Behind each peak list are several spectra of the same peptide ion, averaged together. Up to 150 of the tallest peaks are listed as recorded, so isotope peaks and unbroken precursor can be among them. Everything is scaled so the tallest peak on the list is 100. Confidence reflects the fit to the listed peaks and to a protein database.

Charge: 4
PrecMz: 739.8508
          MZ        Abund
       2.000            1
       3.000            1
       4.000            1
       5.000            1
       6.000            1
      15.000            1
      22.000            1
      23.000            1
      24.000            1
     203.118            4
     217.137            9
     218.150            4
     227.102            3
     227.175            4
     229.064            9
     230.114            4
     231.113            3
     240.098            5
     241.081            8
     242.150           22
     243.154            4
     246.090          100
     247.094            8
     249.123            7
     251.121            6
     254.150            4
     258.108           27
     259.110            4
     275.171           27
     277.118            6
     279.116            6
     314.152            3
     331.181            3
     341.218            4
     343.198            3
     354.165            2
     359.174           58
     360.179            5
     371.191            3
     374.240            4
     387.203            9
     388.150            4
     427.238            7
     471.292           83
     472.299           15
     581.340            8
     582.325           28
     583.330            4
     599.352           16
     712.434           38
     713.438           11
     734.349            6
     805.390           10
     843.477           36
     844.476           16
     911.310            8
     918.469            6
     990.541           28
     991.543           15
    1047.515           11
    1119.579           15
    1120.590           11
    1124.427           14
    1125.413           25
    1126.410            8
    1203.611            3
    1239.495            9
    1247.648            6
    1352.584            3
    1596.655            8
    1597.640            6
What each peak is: {"218.150": "y2", "227.175": "internal II", "229.064": "b2-NH3", "230.114": "internal QE-CO", "240.098": "internal QE-H2O", "242.150": "internal IQ", "243.154": "internal IQ M+1", "246.090": "b2", "247.094": "b2 M+1", "249.123": "internal EF-CO", "251.121": "internal FM-CO", "254.150": "internal PVG", "258.108": "internal QE", "259.110": "internal EF-H2O", "275.171": "y3", "277.118": "internal EF", "279.116": "internal FM", "331.181": "a3", "341.218": "internal NII", "359.174": "b3", "360.179": "b3 M+1", "371.191": "internal IQE", "374.240": "y4", "471.292": "y5", "472.299": "y5 M+1", "582.325": "y6-NH3", "583.330": "y6-NH3 M+1", "599.352": "y6", "712.434": "y7", "713.438": "y7 M+1", "843.477": "y8", "844.476": "y8 M+1", "990.541": "y9", "991.543": "y9 M+1", "1119.579": "y10", "1120.590": "y10 M+1", "1247.648": "y11", "1596.655": "b15", "1597.640": "b15 M+1"}
Putative IDs: {"MNIIN(deam)GGEHADN(deam)NVDIQEFMIQPVGAK": 0.45, "MNIIN(deam)GGEHADNN(deam)VDIQEFMIQPVGAK": 0.45, "MNIINGGEHADN(deam)N(deam)VDIQEFMIQPVGAK": 0.10}
Protein: Enolase (eno, P0A6P9) | Location: 151-177

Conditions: Sample species: Escherichia coli. The peptide ions were fragmented by HCD.